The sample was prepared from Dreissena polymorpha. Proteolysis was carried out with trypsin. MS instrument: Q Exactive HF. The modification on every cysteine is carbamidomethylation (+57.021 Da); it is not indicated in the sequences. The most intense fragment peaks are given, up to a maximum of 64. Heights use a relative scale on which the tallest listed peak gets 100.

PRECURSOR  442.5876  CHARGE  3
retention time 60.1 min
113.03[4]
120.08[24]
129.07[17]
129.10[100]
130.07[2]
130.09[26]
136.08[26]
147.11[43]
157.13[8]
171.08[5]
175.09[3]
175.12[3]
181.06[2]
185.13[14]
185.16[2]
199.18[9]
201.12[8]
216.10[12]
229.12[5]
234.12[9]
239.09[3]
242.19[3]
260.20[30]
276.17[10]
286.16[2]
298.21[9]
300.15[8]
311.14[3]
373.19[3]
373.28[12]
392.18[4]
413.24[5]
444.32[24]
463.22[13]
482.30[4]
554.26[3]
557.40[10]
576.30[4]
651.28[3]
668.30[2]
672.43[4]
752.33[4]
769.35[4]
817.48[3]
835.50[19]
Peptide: TNFKYDIALIK
Assignment confidence: secure, 99%
Alternative assignments: none close
Formula: C63H100N14O17 | Calculated monoisotopic mass: 1324.7391 Da | Explained intensity: 85% | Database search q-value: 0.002 | Peptide ends: one end was not made by the enzyme
Fragment assignments:
y1-H2O: 129.10
y1: 147.11
y2: 260.20
y1-NH3: 130.09
imm(Y): 136.08
imm(F): 120.08
y4: 444.32
y7: 835.50
internal-IA: 185.13
internal-YDIA: 463.22
b2: 216.10
y3: 373.28
internal-FK: 276.17
y5: 557.40
internal-IAL: 298.21
internal-DIA: 300.15
internal-DI-CO: 201.12
internal-IA-CO: 157.13
internal-DI: 229.12
internal-DIAL: 413.24
y6: 672.43
internal-YDI: 392.18
b6-NH3: 752.33
b6: 769.35
y8 2+: 482.30
y2-H2O: 242.19
internal-FKYD: 554.26
y7-H2O: 817.48